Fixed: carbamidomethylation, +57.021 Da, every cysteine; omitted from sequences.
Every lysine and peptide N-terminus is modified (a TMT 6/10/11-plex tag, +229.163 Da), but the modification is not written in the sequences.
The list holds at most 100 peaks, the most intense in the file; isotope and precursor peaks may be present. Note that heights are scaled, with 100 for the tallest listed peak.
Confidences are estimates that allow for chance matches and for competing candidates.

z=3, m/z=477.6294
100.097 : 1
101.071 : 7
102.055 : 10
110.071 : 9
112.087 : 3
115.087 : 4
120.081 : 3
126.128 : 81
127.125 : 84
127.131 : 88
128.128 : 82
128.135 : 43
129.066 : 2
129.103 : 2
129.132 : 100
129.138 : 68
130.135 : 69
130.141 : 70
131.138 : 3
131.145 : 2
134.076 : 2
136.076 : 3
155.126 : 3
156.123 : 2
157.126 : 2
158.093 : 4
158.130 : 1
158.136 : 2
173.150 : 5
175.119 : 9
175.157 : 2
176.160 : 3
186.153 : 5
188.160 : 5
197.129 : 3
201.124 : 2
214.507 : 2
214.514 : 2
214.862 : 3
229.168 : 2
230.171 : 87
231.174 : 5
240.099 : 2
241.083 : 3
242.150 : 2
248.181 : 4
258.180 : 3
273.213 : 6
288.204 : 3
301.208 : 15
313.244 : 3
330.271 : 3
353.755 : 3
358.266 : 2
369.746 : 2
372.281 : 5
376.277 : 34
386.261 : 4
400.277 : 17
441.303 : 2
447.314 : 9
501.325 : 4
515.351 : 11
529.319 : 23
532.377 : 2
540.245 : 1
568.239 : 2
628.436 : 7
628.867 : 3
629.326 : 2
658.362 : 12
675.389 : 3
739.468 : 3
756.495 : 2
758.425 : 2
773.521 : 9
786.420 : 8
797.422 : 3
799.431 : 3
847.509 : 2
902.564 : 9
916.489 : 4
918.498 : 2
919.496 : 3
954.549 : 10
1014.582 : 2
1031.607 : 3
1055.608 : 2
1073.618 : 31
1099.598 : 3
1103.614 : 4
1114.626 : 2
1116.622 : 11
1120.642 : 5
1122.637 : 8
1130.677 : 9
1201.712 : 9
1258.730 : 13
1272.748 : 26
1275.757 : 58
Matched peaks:
101.07	imm(Q)
102.06	imm(E)
112.09	imm(R-NH3)
126.13	tag reporter
127.13	tag reporter
127.13	tag reporter
128.13	tag reporter
128.14	tag reporter
129.13	tag reporter
129.14	tag reporter
130.14	tag reporter
130.14	tag reporter
131.14	tag reporter
131.15	tag reporter
230.17	cleaved tag
231.17	cleaved tag isotope
258.18	y2-NH3++
273.21	a1
301.21	b1
358.27	y1-H2O
372.28	a2
376.28	y1
400.28	b2
501.33	a3
515.35	y2-NH3
529.32	b3
532.38	y2
628.44	y3-NH3
658.36	b4
756.50	y4-NH3
758.43	a5
773.52	y4
786.42	b5
902.56	y5
1014.58	y6-NH3
1031.61	y6
1055.61	b7
1130.68	y7
Assignment: AVEEQLRK
Est. probability: 99%
Modifications: only the fixed ones | Calculated monoisotopic mass: 1429.8659 Da | Explained intensity: 75% | Backbone bonds with an ion: 7 of 7 | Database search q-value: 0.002 | Source protein: Protein phosphatase 1 regulatory subunit 35 (PPP1R35, Q8TAP8) | Residues: 129-136 | Residues whose order the peaks leave open: none

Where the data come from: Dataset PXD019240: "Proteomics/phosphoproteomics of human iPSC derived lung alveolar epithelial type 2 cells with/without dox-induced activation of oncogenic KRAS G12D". The sample comes from Homo sapiens. Recorded for this sample: strain: iPSC line with NKX2-1 GFP and SFTPC tdTomato reporters; material: iPSC-derived alveolar epithelial type 2 cells; genotype: doxycycline-inducible KRAS G12D in AAVS1; extract: whole proteome; tmt mix: doxycycline vs vehicle. The peptides come from proteins digested with trypsin. Data were collected on Q Exactive HF-X. Charge deconvolution was applied to those fragments whose charge was readable.